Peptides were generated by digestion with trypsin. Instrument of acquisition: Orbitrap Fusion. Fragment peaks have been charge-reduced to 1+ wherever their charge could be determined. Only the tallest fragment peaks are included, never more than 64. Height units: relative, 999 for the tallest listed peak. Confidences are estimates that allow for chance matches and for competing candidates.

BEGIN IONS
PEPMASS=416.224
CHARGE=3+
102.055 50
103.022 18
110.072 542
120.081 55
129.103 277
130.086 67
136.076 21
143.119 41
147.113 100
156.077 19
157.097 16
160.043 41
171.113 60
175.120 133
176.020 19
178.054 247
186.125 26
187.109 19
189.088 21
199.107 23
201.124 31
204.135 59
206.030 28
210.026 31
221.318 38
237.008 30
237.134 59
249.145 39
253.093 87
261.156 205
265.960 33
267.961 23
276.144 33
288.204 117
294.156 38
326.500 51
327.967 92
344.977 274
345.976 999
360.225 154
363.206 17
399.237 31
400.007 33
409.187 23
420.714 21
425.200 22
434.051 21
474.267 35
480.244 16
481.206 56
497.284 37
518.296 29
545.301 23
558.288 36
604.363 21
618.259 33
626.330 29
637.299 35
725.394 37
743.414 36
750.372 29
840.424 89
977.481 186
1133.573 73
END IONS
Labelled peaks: {"147.113": "y(1)", "204.135": "y(2)", "261.156": "y(3)", "360.225": "y(4)", "497.284": "y(5)", "249.145": "y(5)^2", "626.330": "y(6)", "725.394": "y(7)", "840.424": "y(8)", "420.714": "y(8)^2", "977.481": "y(9)", "326.500": "y(9)^3", "1133.573": "y(11)", "171.113": "b(2)", "750.372": "b(7)", "129.103": "y(1)-H2O", "130.086": "y(1)-NH3", "186.125": "y(2)-H2O", "187.109": "y(2)-NH3", "480.244": "y(9)-H2O^2", "558.288": "y(11)-H2O^2", "143.119": "a(2)", "294.156": "int GVH", "409.187": "int GVHD", "481.206": "int HDVE", "102.055": "imm E", "110.072": "imm H"}
Candidates, best first:
* LGVHDVEHVGGK | 99%
Modified residues: none
Elemental formula: C54H87N17O17
Theoretical neutral mass: 1245.6466 Da
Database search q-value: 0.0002
Neutral mass: 1245.650 Da